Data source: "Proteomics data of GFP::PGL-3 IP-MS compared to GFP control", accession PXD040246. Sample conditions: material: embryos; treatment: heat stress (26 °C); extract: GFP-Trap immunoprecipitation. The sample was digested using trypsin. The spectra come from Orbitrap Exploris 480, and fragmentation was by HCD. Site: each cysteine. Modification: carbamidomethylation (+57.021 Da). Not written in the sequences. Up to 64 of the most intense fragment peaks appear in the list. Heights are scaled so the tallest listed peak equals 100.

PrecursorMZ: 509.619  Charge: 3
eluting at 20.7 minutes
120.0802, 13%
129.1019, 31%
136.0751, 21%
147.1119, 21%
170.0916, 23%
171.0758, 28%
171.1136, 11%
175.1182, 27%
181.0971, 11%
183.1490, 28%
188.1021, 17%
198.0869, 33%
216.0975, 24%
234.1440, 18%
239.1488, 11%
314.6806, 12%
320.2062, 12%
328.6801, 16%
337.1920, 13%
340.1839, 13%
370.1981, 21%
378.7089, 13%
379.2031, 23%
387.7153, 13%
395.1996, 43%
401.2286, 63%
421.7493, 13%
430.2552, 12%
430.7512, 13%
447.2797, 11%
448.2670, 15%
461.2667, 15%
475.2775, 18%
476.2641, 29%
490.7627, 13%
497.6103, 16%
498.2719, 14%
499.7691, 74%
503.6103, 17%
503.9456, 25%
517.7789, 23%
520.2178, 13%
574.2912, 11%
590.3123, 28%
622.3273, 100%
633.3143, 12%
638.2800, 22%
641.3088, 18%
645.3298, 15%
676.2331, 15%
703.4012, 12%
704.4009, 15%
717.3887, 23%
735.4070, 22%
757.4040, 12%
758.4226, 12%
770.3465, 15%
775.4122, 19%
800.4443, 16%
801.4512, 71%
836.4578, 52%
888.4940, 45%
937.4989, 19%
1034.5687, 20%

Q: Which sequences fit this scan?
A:
* QKVHPTTIINGYR: 99%

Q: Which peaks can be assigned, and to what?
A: 175.1182 -> y1+; 395.1996 -> y3+; 622.3273 -> y5+; 735.4070 -> y6+; 836.4578 -> y7+; 937.4989 -> y8+; 1034.5687 -> y9+; 517.7789 -> y9++; 239.1488 -> b2-H2O+; 120.0802 -> b2-H2O++; 475.2775 -> b4-H2O+; 476.2641 -> b4-NH3+; 337.1920 -> b6-H2O++; 775.4122 -> b7-NH3+; 387.7153 -> b7-H2O++; 888.4940 -> b8-NH3+; 503.6103 -> p-H2O+++; 503.9456 -> p-NH3+++; 136.0751 -> immonium Y

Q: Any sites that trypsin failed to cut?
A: 1 altogether: after K2.

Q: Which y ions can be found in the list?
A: y1, y3, y5, y6, y7, y8 and y9.